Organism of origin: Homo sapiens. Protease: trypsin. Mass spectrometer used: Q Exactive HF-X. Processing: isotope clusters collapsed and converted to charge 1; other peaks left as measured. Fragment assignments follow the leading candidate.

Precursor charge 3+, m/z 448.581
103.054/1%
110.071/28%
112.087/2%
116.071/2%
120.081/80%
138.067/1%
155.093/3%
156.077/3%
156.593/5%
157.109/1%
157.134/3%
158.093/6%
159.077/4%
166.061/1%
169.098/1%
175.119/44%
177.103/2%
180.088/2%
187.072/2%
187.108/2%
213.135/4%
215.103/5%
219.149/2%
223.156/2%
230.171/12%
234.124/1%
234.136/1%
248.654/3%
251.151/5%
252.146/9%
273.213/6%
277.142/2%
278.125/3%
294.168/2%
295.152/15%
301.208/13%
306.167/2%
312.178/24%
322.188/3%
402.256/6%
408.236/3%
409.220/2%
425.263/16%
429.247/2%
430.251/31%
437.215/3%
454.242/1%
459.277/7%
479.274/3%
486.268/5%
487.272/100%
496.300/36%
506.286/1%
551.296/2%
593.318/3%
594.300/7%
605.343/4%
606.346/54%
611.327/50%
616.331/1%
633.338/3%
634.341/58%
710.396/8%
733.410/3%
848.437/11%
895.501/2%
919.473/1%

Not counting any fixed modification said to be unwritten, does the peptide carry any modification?
Yes. To report: a TMT 6/10/11-plex tag on the N-terminus.

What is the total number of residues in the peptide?
Number of residues: 10.

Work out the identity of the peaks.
{"175.12": "y1 +R", "312.18": "y2 +H", "156.59": "y2²⁺", "425.26": "y3 +L", "213.14": "y3²⁺", "496.30": "y4 +A", "248.65": "y4²⁺", "611.33": "y5 +D", "306.17": "y5²⁺", "710.40": "y6 +V", "301.21": "b1 +[TMT6plex]-A", "430.25": "b2 +E", "487.27": "b3 +G", "634.34": "b4 +F", "733.41": "b5 +V", "848.44": "b6 +D", "919.47": "b7 +A", "157.11": "y1-H2O", "158.09": "y1-NH3", "294.17": "y2-H2O", "295.15": "y2-NH3", "408.24": "y3-NH3", "479.27": "y4-NH3", "593.32": "y5-H2O", "594.30": "y5-NH3", "616.33": "b4-H2O", "273.21": "a1", "402.26": "a2", "459.28": "a3", "606.35": "a4", "159.08": "internal EG-CO", "187.07": "internal EG", "187.11": "internal VD-CO", "215.10": "internal VD", "223.16": "internal LH-CO", "251.15": "internal LH", "322.19": "internal ALH", "437.22": "internal DALH", "110.07": "immonium H", "112.09": "immonium R-NH3", "120.08": "immonium F", "230.17": "whole tag"}

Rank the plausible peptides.
1. [TMT6plex]-AEGFVDALHR: near certain

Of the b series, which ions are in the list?
b1, b2, b3, b4, b5, b6 and b7.

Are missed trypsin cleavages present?
Missed cleavages: none.